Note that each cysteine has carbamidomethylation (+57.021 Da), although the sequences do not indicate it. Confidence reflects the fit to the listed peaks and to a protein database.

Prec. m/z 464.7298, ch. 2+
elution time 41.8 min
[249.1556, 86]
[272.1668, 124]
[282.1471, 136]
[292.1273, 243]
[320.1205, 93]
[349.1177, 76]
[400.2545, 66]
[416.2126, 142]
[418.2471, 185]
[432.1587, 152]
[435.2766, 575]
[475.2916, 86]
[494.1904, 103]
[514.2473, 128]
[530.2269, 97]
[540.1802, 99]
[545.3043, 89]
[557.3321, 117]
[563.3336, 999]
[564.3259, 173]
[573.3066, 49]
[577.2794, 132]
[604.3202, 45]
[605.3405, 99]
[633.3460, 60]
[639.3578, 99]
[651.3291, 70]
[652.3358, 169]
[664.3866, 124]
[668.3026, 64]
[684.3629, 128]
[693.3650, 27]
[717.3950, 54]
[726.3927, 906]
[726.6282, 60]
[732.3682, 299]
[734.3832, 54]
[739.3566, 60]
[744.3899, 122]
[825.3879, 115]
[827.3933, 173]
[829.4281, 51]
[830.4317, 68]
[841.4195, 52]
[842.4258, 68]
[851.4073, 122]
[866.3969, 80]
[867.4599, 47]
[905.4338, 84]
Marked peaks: y4 563.3336 | y5 726.3927 | y3 435.2766 | y3-NH3 418.2471 | b4 494.1904 | y6 841.4195
Top hit: SDYQFLR
ID confidence: confident
Mods: none
Molecular formula: C42H61N11O13
Theoretical neutral mass: 927.4450 Da
Precursor mass error: +0.0 ppm
Cleavages seen: 4 of 6
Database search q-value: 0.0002
Source protein: GreA/GreB family elongation factor (Fjoh_2193, A5FHU8)
Protein positions: 10-16
Species: Flavobacterium johnsoniae
Neutral mass: 927.445 Da

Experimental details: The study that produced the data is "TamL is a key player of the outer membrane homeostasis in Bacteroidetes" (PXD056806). Origin (species): Flavobacterium johnsoniae. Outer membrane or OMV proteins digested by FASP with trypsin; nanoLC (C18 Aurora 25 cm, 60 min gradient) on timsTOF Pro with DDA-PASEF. Sample details: medium: CYE medium. Proteolysis: trypsin. The mass spectrometer used for acquisition was timsTOF Pro.